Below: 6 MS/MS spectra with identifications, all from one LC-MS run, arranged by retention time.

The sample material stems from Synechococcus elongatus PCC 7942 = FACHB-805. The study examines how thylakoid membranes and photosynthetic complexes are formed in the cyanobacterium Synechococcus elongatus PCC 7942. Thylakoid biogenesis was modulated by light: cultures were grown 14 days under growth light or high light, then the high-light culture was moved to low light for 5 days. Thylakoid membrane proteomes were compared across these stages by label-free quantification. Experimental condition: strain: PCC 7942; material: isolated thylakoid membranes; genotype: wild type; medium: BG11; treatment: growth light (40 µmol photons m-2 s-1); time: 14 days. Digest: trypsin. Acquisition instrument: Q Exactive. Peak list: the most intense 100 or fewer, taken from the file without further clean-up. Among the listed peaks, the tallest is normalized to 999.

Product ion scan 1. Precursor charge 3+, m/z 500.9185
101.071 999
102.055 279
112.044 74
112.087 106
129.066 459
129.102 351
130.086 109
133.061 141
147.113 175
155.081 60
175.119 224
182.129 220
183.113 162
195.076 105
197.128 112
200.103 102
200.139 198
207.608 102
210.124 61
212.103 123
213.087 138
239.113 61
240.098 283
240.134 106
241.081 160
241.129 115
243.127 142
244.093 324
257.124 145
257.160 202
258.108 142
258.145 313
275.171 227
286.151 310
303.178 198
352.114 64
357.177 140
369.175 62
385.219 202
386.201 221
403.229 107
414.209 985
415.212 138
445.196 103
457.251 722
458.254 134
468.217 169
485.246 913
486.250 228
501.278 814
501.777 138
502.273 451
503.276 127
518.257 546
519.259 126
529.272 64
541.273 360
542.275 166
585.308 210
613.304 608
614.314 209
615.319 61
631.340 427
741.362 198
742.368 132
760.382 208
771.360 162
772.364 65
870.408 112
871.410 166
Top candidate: REQAQQEIDQQK 99%
Mass error: +0.6 ppm
Cleavages seen: 10 of 11
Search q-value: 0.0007
Taxon: Synechococcus elongatus
Specificity: one end was not made by the enzyme
Peak annotations:
147.113 y1+ +K
275.171 y2+ +Q
403.229 y3+ +Q
518.257 y4+ +D
631.340 y5+ +I
760.382 y6+ +E
286.151 b2+ +RE
414.209 b3+ +Q
207.608 b3++
485.246 b4+ +A
243.127 b4++
613.304 b5+ +Q
741.362 b6+ +Q
870.408 b7+ +E
129.102 y1-H2O+
130.086 y1-NH3+
257.160 y2-H2O+
258.145 y2-NH3+
385.219 y3-H2O+
386.201 y3-NH3+
871.410 y7-NH3+
468.217 b4-NH3+
457.251 a4+
585.308 a5+
200.103 int(QA)
240.098 int(EQ-H2O)
244.093 int(DQ)
257.124 int(QQ)
258.108 int(EQ)
357.177 int(IDQ)
101.071 immonium Q
102.055 immonium E
112.087 immonium R-NH3
415.212 b3+ M+1
458.254 a4+ M+1
486.250 b4+ M+1
519.259 y4+ M+1
742.368 b6+ M+1

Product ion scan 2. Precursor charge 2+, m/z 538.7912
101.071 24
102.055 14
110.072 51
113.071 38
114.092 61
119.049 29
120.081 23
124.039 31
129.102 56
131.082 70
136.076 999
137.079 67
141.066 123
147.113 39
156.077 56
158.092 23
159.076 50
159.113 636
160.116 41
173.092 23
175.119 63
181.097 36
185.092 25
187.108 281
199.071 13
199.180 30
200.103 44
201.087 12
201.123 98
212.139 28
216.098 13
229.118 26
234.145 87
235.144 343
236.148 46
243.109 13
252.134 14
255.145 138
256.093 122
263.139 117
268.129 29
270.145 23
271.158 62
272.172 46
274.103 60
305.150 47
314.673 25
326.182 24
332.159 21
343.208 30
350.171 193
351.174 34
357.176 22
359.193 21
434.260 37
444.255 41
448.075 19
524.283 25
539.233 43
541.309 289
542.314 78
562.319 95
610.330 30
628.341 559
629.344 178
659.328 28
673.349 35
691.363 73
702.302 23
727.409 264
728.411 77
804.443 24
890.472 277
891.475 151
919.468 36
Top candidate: SVYVSPTAPR 99%
Mass error: +1.5 ppm
Cleavages seen: 8 of 9
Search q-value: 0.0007
Taxon: Synechococcus elongatus
Specificity: one end was not made by the enzyme
Peak annotations:
175.119 y1+ +R
272.172 y2+ +P
343.208 y3+ +A
444.255 y4+ +T
541.309 y5+ +P
271.158 y5++
628.341 y6+ +S
314.673 y6++
727.409 y7+ +V
890.472 y8+ +Y
187.108 b2+ +SV
350.171 b3+ +Y
158.092 y1-NH3+
255.145 y2-NH3+
326.182 y3-NH3+
524.283 y5-NH3+
610.330 y6-H2O+
332.159 b3-H2O+
159.113 a2+
173.092 int(TA)
185.092 int(SP)
235.144 int(VY-CO)
252.134 int(PTA-H2O)
263.139 int(VY)
270.145 int(PTA)
357.176 int(SPTA)
136.076 immonium Y
137.079 immonium Y M+1
160.116 a2+ M+1
236.148 int(VY-CO) M+1
351.174 b3+ M+1
542.314 y5+ M+1
629.344 y6+ M+1
728.411 y7+ M+1
891.475 y8+ M+1

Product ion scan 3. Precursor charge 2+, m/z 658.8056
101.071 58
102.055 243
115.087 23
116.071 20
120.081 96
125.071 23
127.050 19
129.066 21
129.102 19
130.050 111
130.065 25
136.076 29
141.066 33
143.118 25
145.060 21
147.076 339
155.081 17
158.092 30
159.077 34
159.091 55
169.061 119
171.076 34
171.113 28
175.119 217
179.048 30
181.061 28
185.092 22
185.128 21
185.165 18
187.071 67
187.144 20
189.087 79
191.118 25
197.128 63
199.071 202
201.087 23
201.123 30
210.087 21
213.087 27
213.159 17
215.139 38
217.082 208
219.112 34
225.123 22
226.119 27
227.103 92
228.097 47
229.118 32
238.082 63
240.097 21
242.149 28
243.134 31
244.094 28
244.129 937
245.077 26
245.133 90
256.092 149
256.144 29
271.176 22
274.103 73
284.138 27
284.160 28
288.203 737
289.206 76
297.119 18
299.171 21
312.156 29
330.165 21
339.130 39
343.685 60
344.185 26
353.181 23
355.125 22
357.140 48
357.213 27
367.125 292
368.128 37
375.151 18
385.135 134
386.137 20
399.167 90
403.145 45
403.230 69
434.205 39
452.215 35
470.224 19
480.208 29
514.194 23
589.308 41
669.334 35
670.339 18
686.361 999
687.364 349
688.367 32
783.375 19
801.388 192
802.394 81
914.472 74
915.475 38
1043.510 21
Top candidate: EGSEIDPWDIR 90%
Mass error: -5.9 ppm
Cleavages seen: 9 of 10
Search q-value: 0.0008
Taxon: Synechococcus elongatus
Specificity: one end was not made by the enzyme
Peak annotations:
175.119 y1+ +R
288.203 y2+ +I
403.230 y3+ +D
589.308 y4+ +W
686.361 y5+ +P
343.685 y5++
801.388 y6+ +D
914.472 y7+ +I
1043.510 y8+ +E
187.071 b2+ +EG
274.103 b3+ +S
403.145 b4+ +E
158.092 y1-NH3+
271.176 y2-NH3+
669.334 y5-NH3+
783.375 y6-H2O+
169.061 b2-H2O+
256.092 b3-H2O+
385.135 b4-H2O+
102.055 a1+
159.077 a2+
375.151 a4+
127.050 int(GS-H2O)
145.060 int(GS)
185.092 int(DP-CO)
189.087 int(SE-CO)
199.071 int(SE-H2O)
201.123 int(ID-CO)
213.087 int(DP)
215.139 int(EI-CO)
217.082 int(SE)
225.123 int(EI-H2O)
229.118 int(ID)
243.134 int(EI)
256.144 int(PW-CO)
284.138 int(PW)
312.156 int(SEI-H2O)
330.165 int(SEI)
399.167 int(DPW)
514.194 int(DPWD)
159.091 immonium W
289.206 y2+ M+1
344.185 y5++ M+1
386.137 b4-H2O+ M+1
670.339 y5-NH3+ M+1
687.364 y5+ M+1
688.367 y5+ M+2
802.394 y6+ M+1
915.475 y7+ M+1

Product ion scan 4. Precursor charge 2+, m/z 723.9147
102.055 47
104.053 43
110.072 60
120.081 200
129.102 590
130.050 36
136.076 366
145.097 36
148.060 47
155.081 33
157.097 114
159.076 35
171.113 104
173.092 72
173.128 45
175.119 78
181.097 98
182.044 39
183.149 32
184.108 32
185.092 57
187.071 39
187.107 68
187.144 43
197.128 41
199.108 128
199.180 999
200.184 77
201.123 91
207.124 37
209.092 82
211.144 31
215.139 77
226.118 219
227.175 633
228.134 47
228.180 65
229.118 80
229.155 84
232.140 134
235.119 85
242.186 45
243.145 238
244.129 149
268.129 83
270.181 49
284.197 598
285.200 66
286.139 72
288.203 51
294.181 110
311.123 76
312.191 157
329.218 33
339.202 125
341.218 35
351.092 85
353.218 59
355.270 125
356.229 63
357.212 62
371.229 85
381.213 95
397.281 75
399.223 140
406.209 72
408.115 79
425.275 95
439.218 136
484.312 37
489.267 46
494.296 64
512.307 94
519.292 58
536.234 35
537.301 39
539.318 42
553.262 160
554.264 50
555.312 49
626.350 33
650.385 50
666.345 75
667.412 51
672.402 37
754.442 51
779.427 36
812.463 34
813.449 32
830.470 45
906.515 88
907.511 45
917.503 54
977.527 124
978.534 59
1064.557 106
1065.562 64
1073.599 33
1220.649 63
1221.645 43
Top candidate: LLGVSPTLINKYE 99%
Mass error: +1.3 ppm
Cleavages seen: 10 of 12
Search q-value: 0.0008
Specificity: one end was not made by the enzyme
Peak annotations:
148.060 y1+ +E
311.123 y2+ +Y
439.218 y3+ +K
553.262 y4+ +N
666.345 y5+ +I
779.427 y6+ +L
977.527 y8+ +PT
489.267 y8++
1064.557 y9+ +S
1220.649 y11+ +GV
227.175 b2+ +LL
284.197 b3+ +G
650.385 b12++
130.050 y1-H2O+
536.234 y4-NH3+
381.213 y6-H2O++
199.180 a2+
226.118 int(GVS-H2O)
244.129 int(GVS)
268.129 int(SPT-H2O)
270.181 int(LGV)
286.139 int(SPT)
294.181 int(PTL-H2O)
312.191 int(PTL)
341.218 int(LIN)
356.229 int(INK)
357.212 int(LGVS)
399.223 int(SPTL)
406.209 int(NKY)
425.275 int(PTLI)
519.292 int(INKY)
539.318 int(PTLIN)
667.412 int(PTLINK)
102.055 immonium E
136.076 immonium Y
200.184 a2+ M+1
228.180 b2+ M+1
285.200 b3+ M+1
554.264 y4+ M+1
978.534 y8+ M+1
1065.562 y9+ M+1
1221.645 y11+ M+1

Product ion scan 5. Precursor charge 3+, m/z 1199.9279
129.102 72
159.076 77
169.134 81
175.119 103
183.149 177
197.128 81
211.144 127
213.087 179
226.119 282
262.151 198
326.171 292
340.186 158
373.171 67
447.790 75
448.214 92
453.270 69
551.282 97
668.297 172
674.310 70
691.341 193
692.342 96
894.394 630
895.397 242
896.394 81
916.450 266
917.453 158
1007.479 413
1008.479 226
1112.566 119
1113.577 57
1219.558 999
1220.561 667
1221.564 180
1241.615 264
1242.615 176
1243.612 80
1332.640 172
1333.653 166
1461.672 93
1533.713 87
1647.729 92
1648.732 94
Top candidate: KYDVGQPQPVEPIELTGVDAELPDLPEGYGESR 90%
Mass error: +2.7 ppm
Cleavages seen: 13 of 32
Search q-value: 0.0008
Specificity: one end was not made by the enzyme
Peak annotations:
175.119 y1+ +R
262.151 y2+ +S
448.214 y4+ +GE
668.297 y6+ +GY
894.394 y8+ +PE
1007.479 y9+ +L
1219.558 y11+ +PD
1332.640 y12+ +L
1461.672 y13+ +E
691.341 b6+
916.450 b8+ +PQ
1112.566 b10+ +PV
1241.615 b11+ +E
674.310 b6-NH3+
159.076 int(TG)
169.134 int(PV-CO)
183.149 int(PI-CO)
197.128 int(PV)
211.144 int(PI)
213.087 int(PD)
226.119 int(QP)
326.171 int(PVE)
340.186 int(EPI)
373.171 int(TGVD)
453.270 int(PIEL)
551.282 int(PQPVE)
692.342 b6+ M+1
895.397 y8+ M+1
896.394 y8+ M+2
917.453 b8+ M+1
1008.479 y9+ M+1
1113.577 b10+ M+1
1220.561 y11+ M+1
1221.564 y11+ M+2
1242.615 b11+ M+1
1243.612 b11+ M+2
1333.653 y12+ M+1

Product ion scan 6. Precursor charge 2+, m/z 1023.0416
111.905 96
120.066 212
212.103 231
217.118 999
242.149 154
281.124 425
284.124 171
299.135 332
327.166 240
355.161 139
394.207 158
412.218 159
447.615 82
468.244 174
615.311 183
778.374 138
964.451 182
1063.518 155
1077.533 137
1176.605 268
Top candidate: IPGEALFYWVPNSIIQPT 90%
Mass error: +0.8 ppm
Cleavages seen: 5 of 17
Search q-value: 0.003
Taxon: Synechococcus elongatus
Specificity: one end was not made by the enzyme
Peak annotations:
120.066 y1+ +T
217.118 y2+ +P
468.244 b5+
1077.533 b9+
1176.605 b10+ +V
327.166 y3-H2O+
212.103 int(PN)
242.149 int(IQ)
281.124 int(PNS-H2O)
284.124 int(PGE)
299.135 int(PNS)
355.161 int(PGEA)
412.218 int(PNSI)
615.311 int(PGEALF)